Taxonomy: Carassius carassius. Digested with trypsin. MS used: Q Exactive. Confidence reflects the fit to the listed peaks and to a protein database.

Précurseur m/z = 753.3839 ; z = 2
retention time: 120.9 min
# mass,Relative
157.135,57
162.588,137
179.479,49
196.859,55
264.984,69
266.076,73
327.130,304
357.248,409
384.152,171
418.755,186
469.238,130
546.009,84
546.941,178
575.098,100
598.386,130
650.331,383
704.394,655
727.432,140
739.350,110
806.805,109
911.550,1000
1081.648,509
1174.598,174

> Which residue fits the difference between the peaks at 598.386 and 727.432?
A residue mass of 129.043, that of glutamate (E), matches the observed gap of 129.046.

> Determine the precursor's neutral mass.
1504.753 Da, the result of (m/z minus 1.00728) times 2.

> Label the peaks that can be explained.
357.248 → y3
598.386 → y5
727.432 → y6
911.550 → y8
1081.648 → y10
327.130 → b3-H3PO4
384.152 → b4-H3PO4
704.394 → precursor-H3PO4++

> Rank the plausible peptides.
T[Phospho]QDGIALEIQPLK, 99%

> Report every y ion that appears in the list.
y3, y5, y6, y8 and y10.

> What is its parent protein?
Calcium-transporting ATPase (LOC113111213, A0A6P6QH95, Carassius auratus), residues 316 to 328 (other genes whose proteins hold it: 1).